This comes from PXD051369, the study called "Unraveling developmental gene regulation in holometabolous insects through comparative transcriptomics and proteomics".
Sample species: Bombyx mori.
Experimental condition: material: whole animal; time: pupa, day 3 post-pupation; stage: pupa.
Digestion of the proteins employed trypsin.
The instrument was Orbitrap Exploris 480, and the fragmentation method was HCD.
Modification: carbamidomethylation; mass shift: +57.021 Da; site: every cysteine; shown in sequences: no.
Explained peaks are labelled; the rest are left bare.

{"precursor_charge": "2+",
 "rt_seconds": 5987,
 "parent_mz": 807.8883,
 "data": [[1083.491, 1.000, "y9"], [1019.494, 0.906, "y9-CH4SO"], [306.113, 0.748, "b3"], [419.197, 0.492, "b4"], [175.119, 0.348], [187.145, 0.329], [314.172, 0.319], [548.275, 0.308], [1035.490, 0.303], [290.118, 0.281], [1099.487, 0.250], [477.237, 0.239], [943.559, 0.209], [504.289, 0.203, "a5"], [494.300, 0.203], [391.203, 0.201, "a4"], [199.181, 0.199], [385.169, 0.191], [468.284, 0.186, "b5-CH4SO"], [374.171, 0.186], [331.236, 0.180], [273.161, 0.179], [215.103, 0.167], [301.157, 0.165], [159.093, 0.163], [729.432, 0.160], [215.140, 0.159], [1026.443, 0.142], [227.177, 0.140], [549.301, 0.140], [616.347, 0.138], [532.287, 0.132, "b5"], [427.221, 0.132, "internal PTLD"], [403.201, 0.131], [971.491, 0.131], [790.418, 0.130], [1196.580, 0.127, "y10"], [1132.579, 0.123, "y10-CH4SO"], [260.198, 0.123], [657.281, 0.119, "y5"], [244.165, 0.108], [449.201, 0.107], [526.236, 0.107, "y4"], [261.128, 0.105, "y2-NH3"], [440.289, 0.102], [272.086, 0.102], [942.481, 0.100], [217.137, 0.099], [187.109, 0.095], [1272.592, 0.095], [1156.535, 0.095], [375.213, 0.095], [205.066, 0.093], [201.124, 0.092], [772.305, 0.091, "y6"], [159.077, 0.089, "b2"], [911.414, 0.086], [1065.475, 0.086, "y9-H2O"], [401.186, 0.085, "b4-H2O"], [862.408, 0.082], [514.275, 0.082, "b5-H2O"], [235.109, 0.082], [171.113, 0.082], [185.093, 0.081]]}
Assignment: TGM[+15.9949]LLPTLDMTM[+15.9949]MK
Reliability: 0.65
Runners-up: TGM[+15.9949]LLPTLDMTMM[+15.9949]K, probability 0.30
The fragments leave the site open.
Precursor neutral mass: 1613.762 Da